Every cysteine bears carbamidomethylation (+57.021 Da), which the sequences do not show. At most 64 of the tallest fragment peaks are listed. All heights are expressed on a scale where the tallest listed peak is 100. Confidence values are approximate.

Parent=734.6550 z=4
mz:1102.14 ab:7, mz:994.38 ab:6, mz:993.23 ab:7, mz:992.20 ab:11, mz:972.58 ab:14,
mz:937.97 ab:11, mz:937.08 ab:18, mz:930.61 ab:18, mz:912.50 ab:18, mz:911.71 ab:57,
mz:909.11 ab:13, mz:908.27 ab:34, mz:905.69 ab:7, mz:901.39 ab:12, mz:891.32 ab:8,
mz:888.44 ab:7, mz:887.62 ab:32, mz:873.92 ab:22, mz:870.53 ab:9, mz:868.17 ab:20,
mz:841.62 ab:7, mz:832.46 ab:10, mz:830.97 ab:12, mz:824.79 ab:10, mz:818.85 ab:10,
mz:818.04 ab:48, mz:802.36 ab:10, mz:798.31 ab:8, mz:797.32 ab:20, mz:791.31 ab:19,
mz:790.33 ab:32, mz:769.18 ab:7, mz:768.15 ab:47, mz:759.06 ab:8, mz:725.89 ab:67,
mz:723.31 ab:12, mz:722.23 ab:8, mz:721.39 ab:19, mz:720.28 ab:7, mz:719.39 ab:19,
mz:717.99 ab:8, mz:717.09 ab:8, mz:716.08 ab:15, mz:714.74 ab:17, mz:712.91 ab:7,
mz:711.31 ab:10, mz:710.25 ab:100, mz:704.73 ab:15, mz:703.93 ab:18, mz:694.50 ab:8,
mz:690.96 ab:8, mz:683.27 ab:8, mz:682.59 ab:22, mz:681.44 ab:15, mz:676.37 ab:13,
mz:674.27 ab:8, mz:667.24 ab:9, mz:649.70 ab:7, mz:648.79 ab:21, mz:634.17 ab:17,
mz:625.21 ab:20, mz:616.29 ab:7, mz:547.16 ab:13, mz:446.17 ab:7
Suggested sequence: KNMLFSGTNIAAGKAVGIVATTGVSTEIGK
Reliability: firm
Modified residues: none
Formula: C128H219N35O41S
Matched intensity: 30%
Bonds covered: 10 of 29
Identified fragments:
m/z 446.17: y(4)
m/z 547.16: y(5)
m/z 625.21: b(19)+++ or b(12)++
m/z 634.17: y(6) or b(5)
m/z 721.39: b(6)
m/z 722.23: b(6) isotope
m/z 768.15: y(25)+++ or b(24)+++
m/z 790.33: y(8)
m/z 791.31: y(8) isotope
m/z 802.36: b(16)++
m/z 830.97: b(17)++ or b(26)+++
m/z 887.62: b(18)++
m/z 891.32: y(9)
m/z 911.71: b(28)+++
m/z 937.08: b(19)++
m/z 1102.14: b(23)++

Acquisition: Digestion of the proteins employed trypsin. Fragmentation used: CID. MS2 resolution: low (0.5 m/z tolerance).